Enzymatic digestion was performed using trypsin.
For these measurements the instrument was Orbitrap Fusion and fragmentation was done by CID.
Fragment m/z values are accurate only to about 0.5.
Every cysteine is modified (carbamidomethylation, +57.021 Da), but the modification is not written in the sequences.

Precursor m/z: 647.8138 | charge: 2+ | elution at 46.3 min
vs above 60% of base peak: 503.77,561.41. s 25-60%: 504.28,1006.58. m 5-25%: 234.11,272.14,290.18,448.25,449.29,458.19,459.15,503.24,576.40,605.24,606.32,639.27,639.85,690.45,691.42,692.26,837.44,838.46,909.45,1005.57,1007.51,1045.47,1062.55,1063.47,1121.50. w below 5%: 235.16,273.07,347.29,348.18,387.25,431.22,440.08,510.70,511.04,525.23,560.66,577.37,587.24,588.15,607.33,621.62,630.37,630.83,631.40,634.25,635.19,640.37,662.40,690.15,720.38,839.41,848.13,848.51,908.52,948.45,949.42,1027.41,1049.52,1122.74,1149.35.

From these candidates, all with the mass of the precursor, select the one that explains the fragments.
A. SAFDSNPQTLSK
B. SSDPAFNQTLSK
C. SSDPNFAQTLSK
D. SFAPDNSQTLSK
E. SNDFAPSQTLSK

Answer: B

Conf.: 0.99
What each peak is: 690.45 y6; 503.24 y9 2+; 605.24 b6; 1005.57 y9; 272.14 b3-H2O; 837.44 y7; 458.19 b5; 234.11 y2; 290.18 b3; 448.25 y4; 576.40 y5; 347.29 y3; 948.45 b9; 387.25 b4; 440.08 b5-H2O; 587.24 b6-H2O; 431.22 y4-NH3; 908.52 y8